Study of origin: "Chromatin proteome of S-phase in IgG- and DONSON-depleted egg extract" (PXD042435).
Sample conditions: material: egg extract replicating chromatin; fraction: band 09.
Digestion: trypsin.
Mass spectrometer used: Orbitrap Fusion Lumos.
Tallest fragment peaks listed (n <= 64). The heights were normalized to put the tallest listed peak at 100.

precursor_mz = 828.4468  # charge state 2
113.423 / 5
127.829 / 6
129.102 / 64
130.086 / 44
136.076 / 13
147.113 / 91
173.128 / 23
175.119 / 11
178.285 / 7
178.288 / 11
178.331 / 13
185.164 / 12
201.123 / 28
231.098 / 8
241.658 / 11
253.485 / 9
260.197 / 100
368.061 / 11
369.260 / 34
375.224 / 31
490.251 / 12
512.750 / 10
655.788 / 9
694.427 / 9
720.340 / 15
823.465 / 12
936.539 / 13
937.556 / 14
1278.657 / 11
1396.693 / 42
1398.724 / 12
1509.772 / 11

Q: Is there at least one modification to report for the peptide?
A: Nope.

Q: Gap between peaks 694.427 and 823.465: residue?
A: The residue matching the gap of 129.038 is glutamate (E), residue mass 129.043.

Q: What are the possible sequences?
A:
#1 IVRPVEEITEDDLK (99%)

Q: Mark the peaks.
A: 129.10 -> y1-H2O+; 130.09 -> y1-NH3+; 147.11 -> y1+; 185.16 -> a2+; 231.10 -> internal TE; 260.20 -> y2+; 369.26 -> b3+; 375.22 -> y3+; 490.25 -> y4+; 694.43 -> b6+; 720.34 -> y6+; 823.47 -> b7+; 1396.69 -> b12+; 1509.77 -> b13+

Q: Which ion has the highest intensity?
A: The ion observed at m/z 260.197 is y2+. It represents the last 2 residues (LK), charge 1+.

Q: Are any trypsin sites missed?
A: No.

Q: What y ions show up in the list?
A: y1, y2, y3, y4 and y6.